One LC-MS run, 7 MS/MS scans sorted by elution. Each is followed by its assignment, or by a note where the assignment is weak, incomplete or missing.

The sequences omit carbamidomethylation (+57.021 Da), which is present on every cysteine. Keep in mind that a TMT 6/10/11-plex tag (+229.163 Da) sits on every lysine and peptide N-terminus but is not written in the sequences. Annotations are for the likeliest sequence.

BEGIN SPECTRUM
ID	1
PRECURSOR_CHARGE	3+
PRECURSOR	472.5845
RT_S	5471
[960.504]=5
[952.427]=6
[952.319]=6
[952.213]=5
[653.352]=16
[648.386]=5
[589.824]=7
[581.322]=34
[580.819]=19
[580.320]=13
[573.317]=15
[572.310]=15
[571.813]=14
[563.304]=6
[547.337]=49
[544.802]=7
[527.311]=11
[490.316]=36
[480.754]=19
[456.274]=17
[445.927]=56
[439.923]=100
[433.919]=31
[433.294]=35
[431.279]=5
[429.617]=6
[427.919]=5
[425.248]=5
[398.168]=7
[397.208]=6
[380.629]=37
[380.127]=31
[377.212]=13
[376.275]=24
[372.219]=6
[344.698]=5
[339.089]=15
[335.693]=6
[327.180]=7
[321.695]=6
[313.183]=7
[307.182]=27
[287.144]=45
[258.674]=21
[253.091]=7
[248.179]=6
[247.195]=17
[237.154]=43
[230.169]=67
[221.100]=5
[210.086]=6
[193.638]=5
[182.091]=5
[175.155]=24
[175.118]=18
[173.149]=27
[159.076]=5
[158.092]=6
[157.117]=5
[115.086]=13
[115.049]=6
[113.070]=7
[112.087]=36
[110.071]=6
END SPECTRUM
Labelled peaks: y1+ at 376.28, y2+ at 433.29, y3+ at 490.32, y4+ at 547.34, y5+ at 648.39, b2++ at 237.15, b2-NH3+ at 456.27, b3-NH3+ at 527.31, b4-H3PO4++ at 307.18, b5-H3PO4++ at 335.69, prec-H3PO4+++ at 439.92, immonium R-NH3 at 112.09, cleaved tag at 230.17
Leading candidate: SRAS[Phospho]GTGGGK [confident, 99%]

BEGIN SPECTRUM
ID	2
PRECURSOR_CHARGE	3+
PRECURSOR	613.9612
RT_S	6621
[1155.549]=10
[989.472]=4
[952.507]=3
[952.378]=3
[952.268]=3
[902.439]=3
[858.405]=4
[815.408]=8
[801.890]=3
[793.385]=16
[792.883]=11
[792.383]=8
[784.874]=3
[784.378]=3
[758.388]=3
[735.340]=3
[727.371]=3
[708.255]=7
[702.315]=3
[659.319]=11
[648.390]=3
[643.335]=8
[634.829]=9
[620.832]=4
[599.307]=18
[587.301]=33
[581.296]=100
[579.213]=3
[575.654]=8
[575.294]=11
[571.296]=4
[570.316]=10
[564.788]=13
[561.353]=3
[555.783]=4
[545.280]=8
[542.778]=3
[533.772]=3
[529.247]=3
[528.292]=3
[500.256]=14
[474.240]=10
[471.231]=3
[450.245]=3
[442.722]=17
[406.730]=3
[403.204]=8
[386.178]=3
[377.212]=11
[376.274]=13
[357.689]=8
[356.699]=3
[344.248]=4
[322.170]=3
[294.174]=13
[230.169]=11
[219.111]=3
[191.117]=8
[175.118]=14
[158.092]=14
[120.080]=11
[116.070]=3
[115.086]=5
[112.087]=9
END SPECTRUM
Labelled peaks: y1+ at 175.12, y5+ at 403.20, y6+ at 474.24, y7+ at 545.28, y8+ at 659.32, y9+ at 758.39, y10+ at 815.41, y11+ at 902.44, y12+ at 989.47, b4++ at 294.17, y1-NH3+ at 158.09, y5-NH3+ at 386.18, y11-H2O++ at 442.72, y14-H3PO4+ at 1155.55, b4-NH3+ at 570.32, b6-H3PO4++ at 377.21, b11-H3PO4++ at 599.31, b12-H3PO4++ at 634.83, b15-H3PO4++ at 727.37, prec-H3PO4+++ at 581.30, immonium R-NH3 at 112.09, cleaved tag at 230.17
Leading candidate: GGSRPS[Phospho]SSGVNAAGGGGR [confident, 98%]

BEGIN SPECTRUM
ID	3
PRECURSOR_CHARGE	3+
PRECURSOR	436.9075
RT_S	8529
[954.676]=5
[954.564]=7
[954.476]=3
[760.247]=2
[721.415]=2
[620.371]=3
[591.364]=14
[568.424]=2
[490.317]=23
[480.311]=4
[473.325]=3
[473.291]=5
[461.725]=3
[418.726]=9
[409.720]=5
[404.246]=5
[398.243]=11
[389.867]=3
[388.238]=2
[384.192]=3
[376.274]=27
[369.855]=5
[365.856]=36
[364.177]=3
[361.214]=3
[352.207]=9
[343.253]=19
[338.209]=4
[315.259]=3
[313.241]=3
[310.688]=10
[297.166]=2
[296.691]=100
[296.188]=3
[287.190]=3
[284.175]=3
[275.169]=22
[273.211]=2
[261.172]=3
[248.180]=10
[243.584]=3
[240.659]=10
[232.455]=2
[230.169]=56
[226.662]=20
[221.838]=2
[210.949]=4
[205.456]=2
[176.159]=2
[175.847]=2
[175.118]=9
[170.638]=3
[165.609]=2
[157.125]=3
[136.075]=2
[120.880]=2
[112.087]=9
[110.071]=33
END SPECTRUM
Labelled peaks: y1+ at 376.27, y2+ at 490.32, y3+ at 591.36, y3++ at 296.19, b1+ at 343.25, b2+ at 480.31, b2++ at 240.66, y2-NH3+ at 473.29, b3-H3PO4++ at 275.17, b4-H3PO4+ at 620.37, b4-H3PO4++ at 310.69, b5-H3PO4+ at 721.42, b5-H3PO4++ at 361.21, a1+ at 315.26, prec-H3PO4+++ at 404.25, immonium H at 110.07, cleaved tag at 230.17
Leading candidate: LHS[Phospho]ATNK [confident, 99%]

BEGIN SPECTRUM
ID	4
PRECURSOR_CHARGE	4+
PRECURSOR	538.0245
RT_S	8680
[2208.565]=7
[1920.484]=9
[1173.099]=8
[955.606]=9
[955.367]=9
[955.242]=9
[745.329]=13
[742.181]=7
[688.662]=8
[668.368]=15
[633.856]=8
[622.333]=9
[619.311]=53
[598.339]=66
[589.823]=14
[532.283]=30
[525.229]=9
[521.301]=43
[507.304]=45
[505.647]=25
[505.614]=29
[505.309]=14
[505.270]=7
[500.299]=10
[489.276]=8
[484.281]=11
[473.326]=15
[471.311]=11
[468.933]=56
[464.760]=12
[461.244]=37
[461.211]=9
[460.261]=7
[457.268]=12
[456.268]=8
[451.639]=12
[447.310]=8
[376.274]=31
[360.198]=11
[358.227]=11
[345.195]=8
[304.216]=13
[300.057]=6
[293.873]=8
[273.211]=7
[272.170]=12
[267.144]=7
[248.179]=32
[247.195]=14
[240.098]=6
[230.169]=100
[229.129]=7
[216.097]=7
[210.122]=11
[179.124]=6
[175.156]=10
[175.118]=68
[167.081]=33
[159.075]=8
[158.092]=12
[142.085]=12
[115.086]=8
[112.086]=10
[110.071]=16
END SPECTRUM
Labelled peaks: y1+ at 175.12, y3+ at 360.20, y4+ at 461.24, y5+ at 532.28, y6+ at 619.31, b6++ at 464.76, b7++ at 521.30, b9++ at 598.34, b10++ at 633.86, y1-NH3+ at 158.09, y2-NH3+ at 229.13, b9-NH3++ at 589.82, b11-H3PO4++ at 668.37, immonium R-NH3 at 112.09, cleaved tag at 230.17
Leading candidate: RREEAGLPGAS[Phospho]PSATNAR [confident, 98%]

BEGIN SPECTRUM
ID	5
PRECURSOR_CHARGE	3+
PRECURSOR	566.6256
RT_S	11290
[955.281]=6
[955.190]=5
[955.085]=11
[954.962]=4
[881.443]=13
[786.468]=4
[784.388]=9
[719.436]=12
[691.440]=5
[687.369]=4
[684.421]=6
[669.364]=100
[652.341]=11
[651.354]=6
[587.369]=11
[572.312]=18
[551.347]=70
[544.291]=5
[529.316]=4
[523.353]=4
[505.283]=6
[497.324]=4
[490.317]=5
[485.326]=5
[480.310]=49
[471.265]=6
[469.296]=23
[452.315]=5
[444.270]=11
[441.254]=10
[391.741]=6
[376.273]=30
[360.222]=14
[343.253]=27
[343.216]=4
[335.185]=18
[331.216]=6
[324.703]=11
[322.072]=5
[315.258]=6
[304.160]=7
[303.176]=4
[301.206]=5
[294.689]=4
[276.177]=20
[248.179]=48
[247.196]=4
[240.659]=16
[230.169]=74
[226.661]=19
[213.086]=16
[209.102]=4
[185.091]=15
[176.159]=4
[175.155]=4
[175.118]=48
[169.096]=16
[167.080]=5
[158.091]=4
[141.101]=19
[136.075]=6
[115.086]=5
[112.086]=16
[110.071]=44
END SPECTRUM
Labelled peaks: y1+ at 175.12, y2+ at 303.18, b1+ at 343.25, b2+ at 480.31, b2++ at 240.66, b3+ at 551.35, b3++ at 276.18, b4++ at 324.70, b5+ at 719.44, b5++ at 360.22, y1-NH3+ at 158.09, y4-H3PO4+ at 471.27, y5-H3PO4+ at 572.31, y6-H3PO4+ at 669.36, y6-H3PO4++ at 335.19, y7-H3PO4+ at 784.39, y8-H3PO4+ at 881.44, a1+ at 315.26, a2+ at 452.32, a3+ at 523.35, a5+ at 691.44, int. AP-CO at 141.10, int. AP at 169.10, int. PD-CO at 185.09, int. HA at 209.10, int. PD at 213.09, immonium H at 110.07, immonium R-NH3 at 112.09, cleaved tag at 230.17
Leading candidate: LHAPAPDPTVS[Phospho]QR [likely, 80%]; or LHAPAPDPT[Phospho]VSQR [unlikely, 20%]
Same sequence; the site is what is uncertain.

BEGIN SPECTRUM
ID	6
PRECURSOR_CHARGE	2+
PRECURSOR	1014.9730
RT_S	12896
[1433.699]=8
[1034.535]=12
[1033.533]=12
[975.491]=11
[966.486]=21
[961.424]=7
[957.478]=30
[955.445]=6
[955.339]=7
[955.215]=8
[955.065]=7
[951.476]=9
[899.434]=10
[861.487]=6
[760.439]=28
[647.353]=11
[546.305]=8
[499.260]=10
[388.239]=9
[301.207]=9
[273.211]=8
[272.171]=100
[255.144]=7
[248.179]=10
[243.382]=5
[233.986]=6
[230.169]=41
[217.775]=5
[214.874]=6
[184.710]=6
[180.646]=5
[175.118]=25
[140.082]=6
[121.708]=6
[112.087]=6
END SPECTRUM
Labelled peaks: y1+ at 175.12, y2+ at 272.17, b1+ at 301.21, b2+ at 388.24, b4+ at 546.31, b5+ at 647.35, b6+ at 760.44, b7+ at 861.49, b9+ at 1033.53, y2-NH3+ at 255.14, y5-H3PO4+ at 499.26, a1+ at 273.21, immonium R-NH3 at 112.09, cleaved tag at 230.17, b9+ M+1 at 1034.54
Leading candidate: ASASTITGDGGIGDGST[Phospho]PR [probable, 85%]; or ASASTITGDGGIGDGS[Phospho]TPR [unlikely, 10%]
Same sequence; the site is what is uncertain.

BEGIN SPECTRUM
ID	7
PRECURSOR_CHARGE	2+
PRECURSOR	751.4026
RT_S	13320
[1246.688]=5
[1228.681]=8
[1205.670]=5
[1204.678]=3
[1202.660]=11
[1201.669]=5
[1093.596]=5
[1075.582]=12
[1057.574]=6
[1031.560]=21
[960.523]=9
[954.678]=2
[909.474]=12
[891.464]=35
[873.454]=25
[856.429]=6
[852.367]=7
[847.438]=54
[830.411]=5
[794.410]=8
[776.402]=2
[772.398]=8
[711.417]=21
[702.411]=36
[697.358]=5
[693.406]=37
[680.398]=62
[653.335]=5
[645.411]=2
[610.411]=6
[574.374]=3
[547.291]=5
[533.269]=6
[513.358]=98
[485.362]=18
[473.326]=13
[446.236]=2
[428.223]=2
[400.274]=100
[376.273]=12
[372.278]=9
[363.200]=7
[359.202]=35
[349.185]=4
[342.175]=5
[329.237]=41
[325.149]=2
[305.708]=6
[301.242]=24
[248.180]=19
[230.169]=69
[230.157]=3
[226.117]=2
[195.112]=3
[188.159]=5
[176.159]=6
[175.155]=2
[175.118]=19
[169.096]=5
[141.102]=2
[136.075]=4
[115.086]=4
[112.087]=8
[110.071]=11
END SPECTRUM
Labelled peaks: y1+ at 175.12, y3+ at 359.20, b1+ at 329.24, b2+ at 400.27, b3+ at 513.36, b4+ at 610.41, y3-NH3+ at 342.18, y4-H3PO4+ at 428.22, y7-H3PO4+ at 697.36, y7-H3PO4++ at 349.19, y8-H3PO4+ at 794.41, y9-H3PO4+ at 891.46, y9-H3PO4++ at 446.24, y11-H3PO4+ at 1075.58, a1+ at 301.24, a2+ at 372.28, a3+ at 485.36, prec-H3PO4++ at 702.41, int. PA-CO at 141.10, int. PA at 169.10, int. PP at 195.11, int. PPPA at 363.20, immonium R-NH3 at 112.09, cleaved tag at 230.17
Leading candidate: VALPPPATS[Phospho]PSR [probable, 85%]; or VALPPPAT[Phospho]SPSR [unlikely, 10%]
Same sequence; the site is what is uncertain.

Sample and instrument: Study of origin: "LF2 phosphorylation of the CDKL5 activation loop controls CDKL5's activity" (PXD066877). Biological source: Chlamydomonas reinhardtii. Flagella proteins separated by SDS-PAGE, in-gel trypsin digestion, TMT 6-plex labelling, high-pH reversed-phase fractionation (8 fractions) or Fe-NTA phosphopeptide enrichment; nanoLC C18 on Q Exactive Plus or Orbitrap Fusion. The peptides come from proteins digested with trypsin. The fragments were produced by HCD.